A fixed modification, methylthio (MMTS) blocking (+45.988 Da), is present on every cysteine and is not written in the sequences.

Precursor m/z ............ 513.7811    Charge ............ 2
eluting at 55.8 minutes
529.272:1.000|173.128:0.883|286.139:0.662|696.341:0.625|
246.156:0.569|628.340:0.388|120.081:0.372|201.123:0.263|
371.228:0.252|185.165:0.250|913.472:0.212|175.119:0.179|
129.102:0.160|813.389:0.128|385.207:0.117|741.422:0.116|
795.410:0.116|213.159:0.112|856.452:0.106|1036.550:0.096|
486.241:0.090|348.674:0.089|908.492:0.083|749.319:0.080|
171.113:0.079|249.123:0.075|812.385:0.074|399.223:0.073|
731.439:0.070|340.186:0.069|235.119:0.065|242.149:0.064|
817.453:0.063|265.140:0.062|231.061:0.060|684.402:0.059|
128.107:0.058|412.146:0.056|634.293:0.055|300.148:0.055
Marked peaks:
  175.119 y1 +R
  246.156 y2 +A
  529.272 y5 +PAD
  265.140 y5++
  628.340 y6 +V
  741.422 y7 +I
  856.452 y8 +D
  913.472 y9 +G
  171.113 b2 +LG
  286.139 b3 +D
  399.223 b4 +I
  371.228 a4
  185.165 int IV-CO
  213.159 int IV
  385.207 int GDIV
Proposed sequence: LGDIVPADAR, probability 99%
Mods: none
Theoretical neutral mass: 1025.5506 Da
Precursor mass error: -2.8 ppm
Share of listed intensity explained: 52%
Bond coverage: 7 of 9
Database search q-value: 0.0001
Order not fixed by the main ion series: P6-D8

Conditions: In terms of species, the sample is from Marchantia polymorpha. Digested with trypsin. Setup: Orbitrap Exploris 480, HCD.